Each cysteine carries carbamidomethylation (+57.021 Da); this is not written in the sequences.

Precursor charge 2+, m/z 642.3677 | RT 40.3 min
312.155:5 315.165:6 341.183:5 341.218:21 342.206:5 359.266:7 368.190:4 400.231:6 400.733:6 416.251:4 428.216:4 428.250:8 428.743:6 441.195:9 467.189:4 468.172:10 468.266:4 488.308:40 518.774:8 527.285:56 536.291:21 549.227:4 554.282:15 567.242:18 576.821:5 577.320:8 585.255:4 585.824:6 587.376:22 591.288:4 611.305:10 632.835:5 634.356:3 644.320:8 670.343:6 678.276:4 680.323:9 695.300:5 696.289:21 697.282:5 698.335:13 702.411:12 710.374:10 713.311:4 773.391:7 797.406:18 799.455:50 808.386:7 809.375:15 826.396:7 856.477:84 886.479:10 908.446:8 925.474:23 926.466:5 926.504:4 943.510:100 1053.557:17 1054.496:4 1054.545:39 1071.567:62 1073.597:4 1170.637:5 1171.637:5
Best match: IVQSGPDVELVK
Estimated probability: 0.99
Could also be: none
Theoretical neutral mass: 1282.7133 Da
Matched intensity: 67%
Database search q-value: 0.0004
Peaks accounted for: {"359.266": "y3", "488.308": "y4", "587.376": "y5", "702.411": "y6", "799.455": "y7", "400.231": "y7++", "856.477": "y8", "428.743": "y8++", "943.510": "y9", "1071.567": "y10", "536.291": "y10++", "1170.637": "y11", "585.824": "y11++", "341.218": "b3", "428.250": "b4", "1053.557": "y10-H2O", "1054.545": "y10-NH3", "527.285": "y10-H2O++", "576.821": "y11-H2O++", "680.323": "b7-NH3", "312.155": "int. PDV", "315.165": "int. VQS", "441.195": "int. PDVE", "554.282": "int. PDVEL", "1171.637": "y11 13C"}

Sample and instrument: Sample species: Adineta vaga. Experimental condition: material: whole animal soluble protein extract. The digest was prepared with trypsin. The instrument used was timsTOF Pro.